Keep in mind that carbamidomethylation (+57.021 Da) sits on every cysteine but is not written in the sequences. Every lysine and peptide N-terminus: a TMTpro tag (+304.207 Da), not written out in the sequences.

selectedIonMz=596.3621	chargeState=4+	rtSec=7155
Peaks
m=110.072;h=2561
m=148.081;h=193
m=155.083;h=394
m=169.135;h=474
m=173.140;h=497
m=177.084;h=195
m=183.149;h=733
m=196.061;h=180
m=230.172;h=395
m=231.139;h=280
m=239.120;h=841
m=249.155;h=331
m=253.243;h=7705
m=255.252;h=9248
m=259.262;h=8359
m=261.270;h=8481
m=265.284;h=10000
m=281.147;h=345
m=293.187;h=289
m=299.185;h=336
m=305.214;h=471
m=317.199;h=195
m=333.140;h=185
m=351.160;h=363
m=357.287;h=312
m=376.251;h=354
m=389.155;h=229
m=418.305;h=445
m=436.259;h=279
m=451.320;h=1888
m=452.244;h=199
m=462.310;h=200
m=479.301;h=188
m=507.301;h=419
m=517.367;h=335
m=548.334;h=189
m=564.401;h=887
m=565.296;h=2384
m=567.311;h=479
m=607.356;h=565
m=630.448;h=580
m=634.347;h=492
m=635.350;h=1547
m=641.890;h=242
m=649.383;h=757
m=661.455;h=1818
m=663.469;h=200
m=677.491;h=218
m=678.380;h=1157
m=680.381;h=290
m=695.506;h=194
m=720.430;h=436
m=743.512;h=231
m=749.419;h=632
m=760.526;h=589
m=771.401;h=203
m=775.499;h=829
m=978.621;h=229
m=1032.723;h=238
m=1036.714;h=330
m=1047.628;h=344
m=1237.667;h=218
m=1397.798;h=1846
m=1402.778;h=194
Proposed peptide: MEIATKDPLNPIK (prob. 99%)
Modified residues: only the fixed ones
Formula: C89[13C]21H187N19[15N]6O29S
Theoretical neutral mass: 2381.4174 Da
Explained intensity: 16%
Backbone bonds with an ion: 10 of 12
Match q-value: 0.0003
From protein: inorganic diphosphatase (Ppa1, A0A9J7EWB5)
Position in protein: 58-70
Species: Cricetulus griseus
Residues the ladder does not order: T5-K6, P8-L9
Fragment matches:
451.320 y1
564.401 y2
661.455 y3
775.499 y4
436.259 b1
565.296 b2
678.380 b3
749.419 b4
641.890 b6^2+
1397.798 b7
305.214 tag ion

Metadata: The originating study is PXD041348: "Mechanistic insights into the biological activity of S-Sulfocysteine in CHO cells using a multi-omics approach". Derived from Cricetulus griseus. Recorded for this sample: run type: fraction series; strain: CHO-K1 GS; material: cells; extract: tryptic peptides, high pH reversed-phase fraction; fraction: fraction 4. Enzyme: trypsin. What were the spectra measured on? timsTOF Pro.